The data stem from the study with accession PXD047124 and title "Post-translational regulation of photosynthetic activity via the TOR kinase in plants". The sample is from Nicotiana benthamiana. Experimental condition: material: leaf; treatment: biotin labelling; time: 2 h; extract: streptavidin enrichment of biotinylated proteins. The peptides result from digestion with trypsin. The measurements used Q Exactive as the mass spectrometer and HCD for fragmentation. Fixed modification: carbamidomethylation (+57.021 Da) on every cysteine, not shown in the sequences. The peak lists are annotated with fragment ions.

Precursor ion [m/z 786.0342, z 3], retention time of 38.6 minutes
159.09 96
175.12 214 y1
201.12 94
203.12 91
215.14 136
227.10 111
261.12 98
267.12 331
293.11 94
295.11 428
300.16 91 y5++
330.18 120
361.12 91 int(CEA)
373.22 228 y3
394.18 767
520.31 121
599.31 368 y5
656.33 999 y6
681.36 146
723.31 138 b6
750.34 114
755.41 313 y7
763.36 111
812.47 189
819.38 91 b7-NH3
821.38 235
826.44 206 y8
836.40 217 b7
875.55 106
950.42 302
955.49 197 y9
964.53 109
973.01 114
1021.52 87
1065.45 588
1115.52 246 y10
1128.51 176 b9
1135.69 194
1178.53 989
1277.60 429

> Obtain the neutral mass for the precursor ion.
By the relation M = (m/z − 1.00728) × 3, M is 2355.081 Da.

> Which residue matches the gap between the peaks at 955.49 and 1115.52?
A difference of 160.03 is observed; it matches cysteine (C) with carbamidomethylation, residue mass 160.03.

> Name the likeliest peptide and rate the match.
YM[Oxidation]VANQLYELCEAVGPEPTR
ID confidence: 0.99